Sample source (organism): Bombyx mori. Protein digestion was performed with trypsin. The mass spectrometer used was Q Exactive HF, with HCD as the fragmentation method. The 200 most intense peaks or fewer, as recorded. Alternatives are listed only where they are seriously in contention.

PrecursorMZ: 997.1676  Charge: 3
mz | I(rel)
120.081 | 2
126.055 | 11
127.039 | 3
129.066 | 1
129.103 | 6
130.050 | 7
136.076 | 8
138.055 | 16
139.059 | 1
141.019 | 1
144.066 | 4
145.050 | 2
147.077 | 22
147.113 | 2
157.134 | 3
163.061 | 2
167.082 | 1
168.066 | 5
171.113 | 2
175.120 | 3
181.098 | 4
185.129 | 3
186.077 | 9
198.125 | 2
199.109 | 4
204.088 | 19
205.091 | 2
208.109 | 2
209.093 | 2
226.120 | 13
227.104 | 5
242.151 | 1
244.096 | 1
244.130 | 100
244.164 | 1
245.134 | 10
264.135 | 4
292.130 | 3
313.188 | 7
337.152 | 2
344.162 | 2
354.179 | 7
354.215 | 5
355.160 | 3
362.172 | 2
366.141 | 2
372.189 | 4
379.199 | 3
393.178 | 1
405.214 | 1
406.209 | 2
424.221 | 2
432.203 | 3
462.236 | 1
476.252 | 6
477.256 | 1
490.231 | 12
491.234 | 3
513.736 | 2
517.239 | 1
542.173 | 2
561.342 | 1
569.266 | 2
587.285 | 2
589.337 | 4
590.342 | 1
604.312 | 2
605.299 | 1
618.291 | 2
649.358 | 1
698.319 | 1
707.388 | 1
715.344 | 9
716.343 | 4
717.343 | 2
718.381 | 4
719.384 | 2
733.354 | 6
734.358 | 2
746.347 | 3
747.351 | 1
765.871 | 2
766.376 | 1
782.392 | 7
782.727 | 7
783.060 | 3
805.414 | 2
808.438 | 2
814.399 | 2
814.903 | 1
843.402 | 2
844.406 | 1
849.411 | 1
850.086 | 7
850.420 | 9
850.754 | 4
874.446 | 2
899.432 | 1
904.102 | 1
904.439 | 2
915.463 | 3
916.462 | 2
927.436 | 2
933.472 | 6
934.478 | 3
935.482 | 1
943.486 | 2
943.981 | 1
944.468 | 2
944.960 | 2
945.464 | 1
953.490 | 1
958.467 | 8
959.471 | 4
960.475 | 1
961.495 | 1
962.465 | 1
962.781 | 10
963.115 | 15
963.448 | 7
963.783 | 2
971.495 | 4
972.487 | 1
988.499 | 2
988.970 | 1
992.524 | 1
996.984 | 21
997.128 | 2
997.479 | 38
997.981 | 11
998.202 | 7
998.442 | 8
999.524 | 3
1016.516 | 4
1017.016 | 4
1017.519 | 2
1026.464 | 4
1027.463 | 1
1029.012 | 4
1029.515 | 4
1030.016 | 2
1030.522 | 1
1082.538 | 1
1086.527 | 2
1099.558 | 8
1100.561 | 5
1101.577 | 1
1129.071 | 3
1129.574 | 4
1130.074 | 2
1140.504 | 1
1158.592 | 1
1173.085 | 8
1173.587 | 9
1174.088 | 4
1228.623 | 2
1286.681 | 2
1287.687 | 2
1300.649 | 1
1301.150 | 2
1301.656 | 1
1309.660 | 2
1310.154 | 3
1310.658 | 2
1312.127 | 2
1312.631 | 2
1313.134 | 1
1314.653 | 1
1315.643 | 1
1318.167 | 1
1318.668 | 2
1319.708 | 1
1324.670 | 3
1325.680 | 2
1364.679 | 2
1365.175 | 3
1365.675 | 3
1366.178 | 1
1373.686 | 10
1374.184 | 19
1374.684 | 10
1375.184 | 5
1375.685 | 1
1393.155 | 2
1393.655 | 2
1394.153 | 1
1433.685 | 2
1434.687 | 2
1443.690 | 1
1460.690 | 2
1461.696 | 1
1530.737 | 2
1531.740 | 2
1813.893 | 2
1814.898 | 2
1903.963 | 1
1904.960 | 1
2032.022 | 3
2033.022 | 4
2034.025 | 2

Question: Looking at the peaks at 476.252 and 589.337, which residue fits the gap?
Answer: That is a gap of 113.085, so it matches leucine or isoleucine (L/I) (residue mass 113.084).

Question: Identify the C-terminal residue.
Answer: Q (glutamine).

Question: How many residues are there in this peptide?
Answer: The peptide has 25 residues.

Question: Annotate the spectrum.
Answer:
m/z 147.077: y1
m/z 244.130: y2
m/z 372.189: y3
m/z 733.354: y6
m/z 958.467: y8
m/z 1086.527: y9
m/z 1029.012: y17^2
m/z 185.129: b2
m/z 313.188: b3
m/z 476.252: b4
m/z 589.337: b5
m/z 718.381: b6
m/z 805.414: b7
m/z 933.472: b8
m/z 1158.592: b10
m/z 1286.681: b11
m/z 1903.963: b16
m/z 2032.022: b17
m/z 1016.516: b17^2
m/z 1129.071: b19^2
m/z 1309.660: b22^2
m/z 1373.686: b23^2
m/z 129.066: y1-H2O
m/z 130.050: y1-NH3
m/z 226.120: y2-H2O
m/z 227.104: y2-NH3
m/z 354.179: y3-H2O
m/z 355.160: y3-NH3
m/z 517.239: y4-H2O
m/z 618.291: y5-H2O
m/z 715.344: y6-H2O
m/z 843.402: y7-H2O
m/z 1460.690: y12-H2O
m/z 1813.893: y15-H2O
m/z 915.463: b8-H2O
m/z 943.486: b16-H2O^2
m/z 1300.649: b22-H2O^2
m/z 1364.679: b23-H2O^2
m/z 1365.175: b23-NH3^2
m/z 157.134: a2
m/z 561.342: a5
m/z 171.113: PT-CO internal
m/z 181.098: PT-H2O internal
m/z 199.109: PT internal
m/z 242.151: LQ internal
m/z 264.135: QY-CO internal
m/z 292.130: QY internal
m/z 344.162: PTY-H2O internal
m/z 354.215: PQK internal
m/z 362.172: PTY internal
m/z 393.178: QTY internal
m/z 405.214: LQY internal
m/z 424.221: PQPT internal
m/z 490.231: TYQP internal
m/z 587.285: PQPTY internal
m/z 707.388: PQKPQQ internal
m/z 746.347: PQQTYQ internal
m/z 136.076: imm. Y
m/z 245.134: y2 isotope
m/z 477.256: b4 isotope
m/z 491.234: TYQP internal isotope
m/z 590.342: b5 isotope
m/z 716.343: y6-H2O isotope
m/z 717.343: y6-H2O 2nd isotope
m/z 719.384: b6 isotope
m/z 734.358: y6 isotope
m/z 747.351: PQQTYQ internal isotope
m/z 844.406: y7-H2O isotope
m/z 916.462: b8-H2O isotope
m/z 934.478: b8 isotope
m/z 935.482: b8 2nd isotope
m/z 943.981: b16-H2O^2 isotope
m/z 959.471: y8 isotope
m/z 960.475: y8 2nd isotope
m/z 1017.016: b17^2 isotope
m/z 1017.519: b17^2 2nd isotope
m/z 1029.515: y17^2 isotope
m/z 1030.016: y17^2 2nd isotope
m/z 1030.522: y17^2 3rd isotope
m/z 1129.574: b19^2 isotope
m/z 1130.074: b19^2 2nd isotope
m/z 1287.687: b11 isotope
m/z 1301.150: b22-H2O^2 isotope
m/z 1301.656: b22-H2O^2 2nd isotope
m/z 1310.154: b22^2 isotope
m/z 1310.658: b22^2 2nd isotope
m/z 1365.675: b23-NH3^2 isotope
m/z 1366.178: b23-NH3^2 2nd isotope
m/z 1374.184: b23^2 isotope
m/z 1374.684: b23^2 2nd isotope
m/z 1375.184: b23^2 3rd isotope
m/z 1461.696: y12-H2O isotope
m/z 1814.898: y15-H2O isotope
m/z 1904.960: b16 isotope
m/z 2033.022: b17 isotope
m/z 2034.025: b17 2nd isotope

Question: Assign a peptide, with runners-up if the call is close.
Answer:
#1 ALQYIESQPQKPQQTYQPQPTYQPQ (99%)